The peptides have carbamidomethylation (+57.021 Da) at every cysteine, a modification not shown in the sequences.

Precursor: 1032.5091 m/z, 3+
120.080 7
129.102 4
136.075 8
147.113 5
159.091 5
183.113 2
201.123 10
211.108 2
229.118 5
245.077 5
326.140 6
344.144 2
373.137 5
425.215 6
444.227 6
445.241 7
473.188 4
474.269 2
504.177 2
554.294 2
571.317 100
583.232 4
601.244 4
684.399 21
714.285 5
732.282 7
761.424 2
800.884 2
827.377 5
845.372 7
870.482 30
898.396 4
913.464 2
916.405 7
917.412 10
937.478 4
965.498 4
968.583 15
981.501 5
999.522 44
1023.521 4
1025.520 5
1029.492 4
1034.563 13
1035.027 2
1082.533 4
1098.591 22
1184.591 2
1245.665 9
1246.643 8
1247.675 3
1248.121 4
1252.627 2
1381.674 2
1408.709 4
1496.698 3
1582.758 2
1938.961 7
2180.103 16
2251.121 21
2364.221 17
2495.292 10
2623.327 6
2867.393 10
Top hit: EVDEQMLAIQNKNSSYFVEWIPNNVK
Confidence: confident, 99%
PTMs: none | Chemical formula: C138H211N35O44S | Calculated monoisotopic mass: 3094.5070 Da | Matched intensity: 85% | Backbone bonds with an ion: 19 of 25 | Protein match: Tubulin beta-6 chain (Tubb6, Q922F4) | Order taken from the database: E1-V2, N11-S14, N23-V25
Labelled peaks:
ion	m/z
y1	147.113
y4	474.269
y5	571.317
y6	684.399
y7	870.482
y8	999.522
y9	1098.591
y10	1245.665
y11	1408.709
y16	1938.961
y18	2180.103
y19	2251.121
y20	2364.221
y21	2495.292
y21^2	1248.121
y22	2623.327
y24	2867.393
b2	229.118
b3	344.144
b4	473.188
b5	601.244
b6	732.282
b7	845.372
b8	916.405
b9	1029.492
b14^2	800.884
y1-H2O	129.102
y5-NH3	554.294
y8-H2O	981.501
b2-H2O	211.108
b3-H2O	326.140
b5-H2O	583.232
b6-H2O	714.285
b8-H2O	898.396
b12-H2O	1381.674
b13-NH3	1496.698
b14-H2O	1582.758
b16-NH3^2	917.412
a2	201.123
int(DE)	245.077
int(DEQ)	373.137
int(PNNV)	425.215
int(QMLA)	444.227
int(DEQM)	504.177
imm(F)	120.080
imm(Y)	136.075
imm(W)	159.091

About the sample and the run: Organisms in this study: Homo sapiens and Mus musculus. Sample details: method: HCD, Orbitrap MS/MS peak list (MaxQuant). For digestion, trypsin was used. Where isotope peaks gave a fragment's charge, it was converted to its singly charged m/z.